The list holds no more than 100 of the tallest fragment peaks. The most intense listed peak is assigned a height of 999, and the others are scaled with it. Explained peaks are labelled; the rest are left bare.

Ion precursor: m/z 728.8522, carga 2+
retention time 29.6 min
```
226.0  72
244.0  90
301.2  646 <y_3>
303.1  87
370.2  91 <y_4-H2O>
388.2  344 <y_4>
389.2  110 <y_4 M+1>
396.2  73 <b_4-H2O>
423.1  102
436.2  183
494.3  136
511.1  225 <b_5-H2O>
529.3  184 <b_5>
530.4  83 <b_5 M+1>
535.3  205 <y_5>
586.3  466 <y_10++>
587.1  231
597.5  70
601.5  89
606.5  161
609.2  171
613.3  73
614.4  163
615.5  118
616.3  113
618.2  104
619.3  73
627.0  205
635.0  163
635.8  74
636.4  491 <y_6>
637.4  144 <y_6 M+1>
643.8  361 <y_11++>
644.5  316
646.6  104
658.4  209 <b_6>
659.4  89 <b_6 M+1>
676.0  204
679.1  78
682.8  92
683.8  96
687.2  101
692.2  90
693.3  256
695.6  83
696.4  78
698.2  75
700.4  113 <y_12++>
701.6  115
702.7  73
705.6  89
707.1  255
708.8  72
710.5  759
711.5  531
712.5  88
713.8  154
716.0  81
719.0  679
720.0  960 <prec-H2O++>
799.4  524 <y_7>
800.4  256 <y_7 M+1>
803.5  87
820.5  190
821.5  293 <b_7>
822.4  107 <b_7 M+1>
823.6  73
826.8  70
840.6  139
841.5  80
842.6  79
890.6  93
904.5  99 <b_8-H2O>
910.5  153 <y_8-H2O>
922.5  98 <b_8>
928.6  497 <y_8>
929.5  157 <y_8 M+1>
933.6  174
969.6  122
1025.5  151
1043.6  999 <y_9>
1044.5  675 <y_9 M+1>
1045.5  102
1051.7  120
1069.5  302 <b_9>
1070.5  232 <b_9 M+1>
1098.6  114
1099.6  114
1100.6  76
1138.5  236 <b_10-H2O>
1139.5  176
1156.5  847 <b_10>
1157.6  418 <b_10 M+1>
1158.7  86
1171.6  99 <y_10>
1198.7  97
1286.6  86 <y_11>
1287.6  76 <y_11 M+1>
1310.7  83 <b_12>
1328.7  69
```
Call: GLDKDEYTFSPGK (firm, 99%)
PTMs: none
Calculated monoisotopic mass: 1455.6882 Da
Mass error: +1.1 ppm
Source protein: DNA topoisomerase 2-beta (TOP2B, Q02880)
Location: 1415-1427
Neutral mass: 1455.690 Da
Cleavage: one end was not made by the enzyme

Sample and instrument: The sample was sourced from Homo sapiens. Experimental condition: strain: HEK293 (protein source); material: recombinant deubiquitinated TOP2B protein, gel band; method: nano C18 LC-MS/MS, LTQ-Orbitrap Velos Pro, CID top-10. Protease for the digest: trypsin. Precursor fragmentation: CID. Fragment m/z values are accurate only to about 0.5.